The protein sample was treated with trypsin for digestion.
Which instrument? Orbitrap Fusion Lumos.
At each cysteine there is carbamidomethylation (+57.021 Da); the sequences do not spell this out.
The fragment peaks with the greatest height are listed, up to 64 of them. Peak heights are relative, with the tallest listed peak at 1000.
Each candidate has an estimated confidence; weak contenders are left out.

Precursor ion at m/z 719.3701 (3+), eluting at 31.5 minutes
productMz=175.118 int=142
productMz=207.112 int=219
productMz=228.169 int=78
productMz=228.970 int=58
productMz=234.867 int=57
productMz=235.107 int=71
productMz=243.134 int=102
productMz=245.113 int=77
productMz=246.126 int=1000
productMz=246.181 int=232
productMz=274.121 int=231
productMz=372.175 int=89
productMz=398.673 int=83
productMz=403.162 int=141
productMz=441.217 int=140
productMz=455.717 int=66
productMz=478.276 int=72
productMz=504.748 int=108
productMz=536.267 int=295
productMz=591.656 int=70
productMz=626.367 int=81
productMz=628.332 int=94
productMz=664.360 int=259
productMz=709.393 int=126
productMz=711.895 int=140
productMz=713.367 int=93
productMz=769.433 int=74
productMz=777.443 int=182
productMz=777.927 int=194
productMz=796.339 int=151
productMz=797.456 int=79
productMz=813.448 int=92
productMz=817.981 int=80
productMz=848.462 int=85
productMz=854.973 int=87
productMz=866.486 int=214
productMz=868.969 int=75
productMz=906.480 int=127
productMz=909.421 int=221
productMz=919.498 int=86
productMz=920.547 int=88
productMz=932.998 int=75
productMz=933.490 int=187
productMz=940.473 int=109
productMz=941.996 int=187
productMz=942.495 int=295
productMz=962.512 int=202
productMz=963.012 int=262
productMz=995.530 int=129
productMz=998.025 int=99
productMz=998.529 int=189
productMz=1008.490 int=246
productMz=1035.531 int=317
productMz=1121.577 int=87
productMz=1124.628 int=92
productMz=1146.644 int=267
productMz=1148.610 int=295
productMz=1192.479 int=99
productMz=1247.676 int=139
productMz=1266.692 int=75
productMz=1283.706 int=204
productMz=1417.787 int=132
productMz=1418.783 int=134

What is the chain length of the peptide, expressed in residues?
20 residues in total.

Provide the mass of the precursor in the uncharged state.
2155.088 Da, which is the difference m/z − 1.00728 multiplied by 3.

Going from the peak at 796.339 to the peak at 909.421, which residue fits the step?
It works out to 113.082, which fits leucine or isoleucine (L/I) (residue mass 113.084).

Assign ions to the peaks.
y6 at 536.267, y7 +K at 664.360, y8 +L at 777.443, y9 +E at 906.480, y10 +E at 1035.531, y11 +L at 1148.610, y12 +V at 1247.676, y14 +GI at 1417.787, y14^2 at 709.393, y15^2 +H at 777.927, y16^2 +A at 813.448, y18^2 +EQ at 941.996, y18^3 at 628.332, y19^2 +I at 998.529, b2 +CI at 274.121, b3 +E at 403.162, b7 at 796.339, b7^2 at 398.673, b8 +I at 909.421, b9 +V at 1008.490, b9^2 at 504.748, b10 +L at 1121.577, y17-NH3^2 at 868.969, y18-H2O^2 at 932.998, y18-NH3^2 at 933.490, a2 at 246.126, p-H2O^3 at 713.367, int IE at 243.134, int LEE at 372.175, y18^2 M+1 at 942.495, y14 M+1 at 1418.783

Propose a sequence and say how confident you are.
  CIEQAHGIVLEELKSSGSAK (99%)